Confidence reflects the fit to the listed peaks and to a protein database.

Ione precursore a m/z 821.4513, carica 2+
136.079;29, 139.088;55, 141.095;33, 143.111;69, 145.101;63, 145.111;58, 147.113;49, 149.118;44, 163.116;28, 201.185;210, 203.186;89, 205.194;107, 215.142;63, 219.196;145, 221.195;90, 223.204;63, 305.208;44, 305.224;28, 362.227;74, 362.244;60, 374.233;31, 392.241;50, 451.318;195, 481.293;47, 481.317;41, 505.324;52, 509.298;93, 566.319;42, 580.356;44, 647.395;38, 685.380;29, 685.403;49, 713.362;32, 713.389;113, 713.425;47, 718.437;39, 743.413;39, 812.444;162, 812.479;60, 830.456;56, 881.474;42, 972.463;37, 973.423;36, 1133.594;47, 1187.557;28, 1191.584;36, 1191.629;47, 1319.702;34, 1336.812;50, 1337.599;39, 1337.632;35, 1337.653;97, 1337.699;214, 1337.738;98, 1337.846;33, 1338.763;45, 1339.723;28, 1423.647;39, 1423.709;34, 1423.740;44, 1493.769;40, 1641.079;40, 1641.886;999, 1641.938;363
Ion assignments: 305.208 whole tag, 362.227 b1, 451.318 y1, 481.317 a2, 509.298 b2, 566.319 b3, 580.356 y2, 713.389 b4, 743.413 y3, 812.444 precursor-H2O²⁺, 830.456 y4, 881.474 b6-H2O, 1133.594 y7, 1191.584 b8, 1641.886 precursor
Possible peptides:
1. (+304.21)-GFGFVSYEK(+304.21) | 0.99
Formula: C64[13C]14H116N16[15N]2O20; Theoretical neutral mass: 1640.9024 Da; Precursor mass error: -8.7 ppm; Backbone bonds with an ion: 8 of 8; Protein match: Polyadenylate-binding protein (PABPC4, A0ABI8AHM2); Protein positions: 272-280; Organism: Felis catus; Residues the ladder does not order: none

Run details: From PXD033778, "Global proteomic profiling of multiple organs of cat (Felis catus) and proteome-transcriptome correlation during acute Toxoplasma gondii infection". The sample derives from Felis catus. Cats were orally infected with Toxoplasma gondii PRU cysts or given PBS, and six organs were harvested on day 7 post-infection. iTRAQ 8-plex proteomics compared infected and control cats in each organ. Proteolytic enzyme: trypsin. Instrument for these spectra: TripleTOF 5600.